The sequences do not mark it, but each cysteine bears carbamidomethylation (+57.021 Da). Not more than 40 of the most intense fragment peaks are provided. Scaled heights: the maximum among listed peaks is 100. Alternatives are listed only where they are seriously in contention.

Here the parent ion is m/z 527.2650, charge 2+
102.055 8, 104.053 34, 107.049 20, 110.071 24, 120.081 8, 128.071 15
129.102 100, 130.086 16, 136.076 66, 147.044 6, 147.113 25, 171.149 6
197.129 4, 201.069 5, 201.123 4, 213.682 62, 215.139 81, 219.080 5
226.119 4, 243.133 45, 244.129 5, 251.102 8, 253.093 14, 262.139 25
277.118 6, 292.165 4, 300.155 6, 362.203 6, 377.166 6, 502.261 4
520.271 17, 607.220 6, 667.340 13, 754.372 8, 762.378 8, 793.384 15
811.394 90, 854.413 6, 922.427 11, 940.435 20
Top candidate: LEGSFGTNTK
How sure: 99%
Formula: C45H72N12O17; Calculated mass: 1052.5138 Da; Precursor error: +1.5 ppm; Matched intensity: 58%; Protein: Sll0274 protein (sll0274, P74392); Protein's organism: Synechocystis sp.; Neutral mass: 1052.515 Da; Order not shown by the fragments: G6-T7, N8-T9
Identified fragments: 147.113: y1 | 362.203: y3 | 520.271: y5 | 667.340: y6 | 754.372: y7 | 811.394: y8 | 940.435: y9 | 243.133: b2 | 300.155: b3 | 129.102: y1-H2O | 130.086: y1-NH3 | 502.261: y5-H2O | 793.384: y8-H2O | 922.427: y9-H2O | 215.139: a2 | 102.055: imm(E) | 120.081: imm(F)

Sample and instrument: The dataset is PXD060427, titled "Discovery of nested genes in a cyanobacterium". The biological source of the sample is Synechocystis sp. PCC 6803. Sample conditions: strain: PCC 6803; material: cells; genotype: wild type with plasmid pVZ322S expressing Slr1079-3xFLAG; treatment: bait: Slr1079-3xFLAG; time: 24 h after rhamnose induction; medium: CD medium (high-density cultivation); extract: anti-FLAG co-immunoprecipitation eluate. Cleavage enzyme: trypsin. Mass spectrometer used: Q Exactive HF. These are deconvoluted peaks, so an ion of higher charge, the precursor included, can appear at its 1+ m/z.